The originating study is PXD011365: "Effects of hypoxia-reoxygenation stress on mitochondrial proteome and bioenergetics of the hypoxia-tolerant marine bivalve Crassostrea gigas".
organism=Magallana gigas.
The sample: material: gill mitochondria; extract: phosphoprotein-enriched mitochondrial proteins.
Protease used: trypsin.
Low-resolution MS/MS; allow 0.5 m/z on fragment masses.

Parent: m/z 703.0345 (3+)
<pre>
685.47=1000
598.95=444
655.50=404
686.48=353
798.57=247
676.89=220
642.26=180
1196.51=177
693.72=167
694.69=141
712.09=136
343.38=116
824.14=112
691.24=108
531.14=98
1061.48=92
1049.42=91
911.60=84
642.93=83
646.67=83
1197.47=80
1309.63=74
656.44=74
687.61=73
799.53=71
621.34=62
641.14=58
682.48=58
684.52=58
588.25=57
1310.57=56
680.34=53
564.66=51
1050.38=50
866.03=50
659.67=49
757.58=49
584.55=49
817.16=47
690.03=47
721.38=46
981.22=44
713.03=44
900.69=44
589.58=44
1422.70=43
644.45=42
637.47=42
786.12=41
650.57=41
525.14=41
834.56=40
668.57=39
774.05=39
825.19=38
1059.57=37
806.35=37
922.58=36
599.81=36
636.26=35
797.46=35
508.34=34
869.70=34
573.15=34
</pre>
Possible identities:
- MGYAGNTEPQFIIPSAIAVK: 90%
Modifications: none; Monoisotopic mass: 2106.0820 Da; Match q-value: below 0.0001; Precursor neutral mass: 2106.082 Da; Order not shown by the fragments: M1-N6, T7-E8, P9-Q10, P14-K20
Annotated peaks: y7++ 343.38; b11++ 598.95; y12++ 642.26; b12++ 655.50; y7 685.47; y7 M+1 686.48; b13++ 712.09; y14++ 757.58; y8 798.57; y8 M+1 799.53; b8-H2O 806.35; y9 911.60; b18-H2O++ 922.58; b10 1049.42; b10 M+1 1050.38; b11 1196.51; b11 M+1 1197.47; b12 1309.63; b12 M+1 1310.57; b13 1422.70